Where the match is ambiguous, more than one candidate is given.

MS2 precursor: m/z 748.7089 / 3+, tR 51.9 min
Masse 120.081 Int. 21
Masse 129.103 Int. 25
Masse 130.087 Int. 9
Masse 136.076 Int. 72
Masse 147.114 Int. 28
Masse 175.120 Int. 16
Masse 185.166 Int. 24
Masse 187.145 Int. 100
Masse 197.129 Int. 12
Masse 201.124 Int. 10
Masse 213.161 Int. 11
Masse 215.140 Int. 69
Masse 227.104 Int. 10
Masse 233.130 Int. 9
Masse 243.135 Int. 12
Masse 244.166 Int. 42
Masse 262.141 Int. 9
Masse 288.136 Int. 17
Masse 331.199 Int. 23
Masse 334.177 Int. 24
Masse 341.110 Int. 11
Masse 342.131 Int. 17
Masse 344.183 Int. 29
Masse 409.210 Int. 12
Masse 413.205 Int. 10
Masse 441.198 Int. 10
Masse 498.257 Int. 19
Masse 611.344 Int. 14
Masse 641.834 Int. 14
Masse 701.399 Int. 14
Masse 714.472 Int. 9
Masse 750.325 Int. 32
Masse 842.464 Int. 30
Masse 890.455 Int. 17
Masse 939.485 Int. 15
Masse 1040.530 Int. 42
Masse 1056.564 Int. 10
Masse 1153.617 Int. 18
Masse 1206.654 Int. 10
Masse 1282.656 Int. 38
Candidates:
#1 LGYMPYNAQSEEFGIAGLKR (90%)
Molecular formula: C101H154N26O30S
Calculated mass: 2243.1045 Da
Precursor mass error: +0.2 ppm
Intensity explained: 19%
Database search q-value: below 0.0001
Stretches of unproven order: L1-Y3, P5-Q9, S10-F13, G14-K19
Peak labels:
- Imm-Y, 136.076
- b3, 334.177
- Imm-F, 120.081
- y16++, 890.455
- y1, 175.120
- y11, 1206.654
- y7, 714.472
Apparently also in the isolation window: TLEITNDVLSTYK/2 at m/z 748.90, with y1 147.114, b2 215.140, b3 344.183, y4 498.257, y5 611.344, y8 939.485, y9 1040.530, y10 1153.617, y11 1282.656

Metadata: The protein sample was treated with trypsin for digestion. Precursors were fragmented using HCD.